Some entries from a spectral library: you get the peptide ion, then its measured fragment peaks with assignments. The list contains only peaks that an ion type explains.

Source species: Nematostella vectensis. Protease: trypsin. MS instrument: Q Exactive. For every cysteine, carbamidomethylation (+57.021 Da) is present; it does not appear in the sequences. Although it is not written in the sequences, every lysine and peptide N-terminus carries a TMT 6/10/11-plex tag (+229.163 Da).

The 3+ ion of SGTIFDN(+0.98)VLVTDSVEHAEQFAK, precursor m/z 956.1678
101.071; I=5 = immonium Q | 110.071; I=100 = immonium H |
120.081; I=26 = immonium F | 201.123; I=12 = int VT |
209.103; I=19 = int HA | 230.169; I=67 = whole tag |
249.097; I=7 = int EH-H2O | 267.107; I=14 = int EH |
317.201; I=6 = b1 | 320.134; I=5 = int EHA-H2O |
338.144; I=13 = int EHA | 376.274; I=59 = y1 |
378.128; I=13 = int FDN(+0.98) | 447.312; I=44 = y2 |
466.204; I=6 = int HAEQ | 475.270; I=16 = b3 |
560.359; I=7 = a4 | 588.354; I=47 = b4 |
594.379; I=38 = y3 | 705.410; I=6 = y4-NH3 |
722.438; I=27 = y4 | 735.421; I=13 = b5 |
795.895; I=6 = y12++ | 833.466; I=9 = y5-H2O |
850.449; I=24 = b6 | 851.480; I=45 = y5 |
922.515; I=58 = y6 | 947.467; I=6 = b7-H2O |
965.475; I=80 = b7 | 1059.575; I=55 = y7 |
1064.544; I=88 = b8 | 1177.628; I=57 = b9 |
1188.615; I=21 = y8 | 1276.695; I=32 = b10 |
1374.707; I=16 = y10 | 1489.752; I=6 = y11 |
1492.766; I=9 = b12 | 1590.791; I=17 = y12 |
1944.963; I=6 = b16 | 2145.039; I=6 = b18 |
2273.103; I=8 = b19
Confidence: 0.98

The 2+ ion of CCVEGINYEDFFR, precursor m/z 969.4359
120.081; I=25 = immonium F | 133.043; I=6 = immonium C(cam) |
136.075; I=38 = immonium Y | 158.092; I=7 = y1-NH3 |
175.118; I=35 = y1 | 230.169; I=100 = whole tag |
305.159; I=8 = y2-NH3 | 362.204; I=9 = a1 |
390.199; I=9 = b1 | 469.254; I=22 = y3 |
522.235; I=7 = a2 | 550.230; I=8 = b2 |
584.280; I=8 = y4 | 621.301; I=6 = a3 |
750.349; I=5 = a4 | 778.335; I=9 = b4 |
835.361; I=8 = b5 | 948.442; I=7 = b6 |
1160.527; I=6 = y9 | 1469.609; I=7 = b10
Confidence: 0.99

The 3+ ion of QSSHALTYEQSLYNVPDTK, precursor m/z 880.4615
110.071; I=5 = immonium H | 136.075; I=12 = immonium Y |
230.169; I=24 = whole tag | 237.122; I=3 = int TY-CO |
265.117; I=4 = int TY | 278.112; I=7 = int YN |
293.112; I=3 = int YE | 376.274; I=15 = y1 |
421.170; I=3 = int YEQ | 477.321; I=46 = y2 |
532.293; I=5 = b3 | 592.348; I=7 = y3 |
641.354; I=9 = a4 | 651.336; I=4 = b4-H2O |
669.349; I=31 = b4 | 689.400; I=100 = y4 |
712.391; I=4 = a5 | 740.386; I=44 = b5 |
788.467; I=11 = y5 | 825.475; I=4 = a6 |
853.469; I=34 = b6 | 902.510; I=9 = y6 |
936.507; I=42 = b7-H2O | 954.517; I=29 = b7 |
1065.575; I=10 = y7 | 1089.586; I=5 = a8 |
1099.570; I=11 = b8-H2O | 1117.578; I=9 = b8 |
1218.626; I=4 = a9 | 1228.611; I=4 = b9-H2O |
1246.621; I=30 = b9 | 1374.678; I=18 = b10 |
1443.699; I=33 = b11-H2O | 1461.711; I=17 = b11 |
1556.783; I=8 = b12-H2O
Confidence: 0.99

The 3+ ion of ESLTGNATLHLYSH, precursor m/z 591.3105
102.055; I=3 = immonium E | 110.071; I=100 = immonium H |
111.073; I=4 = immonium H isotope | 136.075; I=4 = immonium Y |
156.076; I=43 = y1 | 172.071; I=4 = int GN |
223.154; I=6 = int LH-CO | 225.097; I=7 = y2-H2O |
230.169; I=12 = whole tag | 243.108; I=15 = y2 |
251.149; I=15 = int LH | 273.119; I=2 = int TGN |
352.196; I=4 = int TLH | 359.212; I=5 = b1 |
364.233; I=5 = int LHL | 406.171; I=11 = y3 |
414.212; I=4 = int HLY | 446.243; I=14 = b2 |
465.280; I=2 = int TLHL | 501.244; I=3 = y4-H2O |
519.254; I=8 = y4 | 531.332; I=5 = a3 |
559.327; I=17 = b3 | 638.301; I=2 = y5-H2O |
642.364; I=8 = b4-H2O | 656.312; I=17 = y5 |
660.374; I=14 = b4 | 699.387; I=5 = b5-H2O |
717.395; I=14 = b5 | 769.394; I=2 = y6 |
813.428; I=2 = b6-H2O | 831.438; I=15 = b6 |
870.445; I=2 = y7 | 902.474; I=14 = b7 |
985.512; I=6 = b8-H2O | 1003.522; I=7 = b8 |
1098.594; I=3 = b9-H2O | 1116.606; I=6 = b9 |
1253.665; I=5 = b10
Confidence: 0.99